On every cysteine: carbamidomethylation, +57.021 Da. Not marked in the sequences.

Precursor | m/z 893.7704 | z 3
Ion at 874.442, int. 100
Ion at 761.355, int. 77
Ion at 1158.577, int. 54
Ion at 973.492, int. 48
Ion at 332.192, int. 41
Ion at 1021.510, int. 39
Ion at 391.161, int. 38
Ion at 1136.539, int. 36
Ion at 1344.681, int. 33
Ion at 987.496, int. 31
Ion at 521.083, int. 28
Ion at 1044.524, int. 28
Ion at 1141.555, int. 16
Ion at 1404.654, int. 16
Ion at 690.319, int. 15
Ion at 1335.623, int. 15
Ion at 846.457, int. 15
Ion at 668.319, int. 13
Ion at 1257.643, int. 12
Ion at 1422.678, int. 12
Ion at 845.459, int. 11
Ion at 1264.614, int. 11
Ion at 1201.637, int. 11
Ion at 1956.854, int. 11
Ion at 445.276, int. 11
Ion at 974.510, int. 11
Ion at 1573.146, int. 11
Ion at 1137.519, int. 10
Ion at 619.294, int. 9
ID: RFDEAAAIFDQASVNAGNDELLNAK (confidence 99%)
Modified residues: none | Cleavages seen: 13 of 24 | Protein match: Tetratricopeptide repeat family protein (CCNA_00637, A0A0H3C7F7) | Residues the ladder does not order: R1-A6, G17-L21, N23-K25
Annotation: {"y3": 332.19, "internal-FDQ": 391.16, "y4": 445.28, "b12^2": 668.32, "b6": 690.32, "b7": 761.36, "b8": 874.44, "y9": 973.49, "b9": 1021.51, "y10": 1044.52, "b10": 1136.54, "y11-NH3": 1141.56, "y11": 1158.58, "y12": 1257.64, "b11": 1264.61, "b12": 1335.62, "y13": 1344.68, "b13-H2O": 1404.65, "b13": 1422.68}

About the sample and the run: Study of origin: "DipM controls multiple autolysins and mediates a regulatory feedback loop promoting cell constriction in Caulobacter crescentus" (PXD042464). The sample derives from Caulobacter vibrioides. Conditions of this sample: strain: NA1000 derivative; material: cells; extract: anti-FLAG co-immunoprecipitation after formaldehyde crosslinking. Cleavage enzyme: trypsin. Note that the data were acquired on Q Exactive Plus with HCD fragmentation.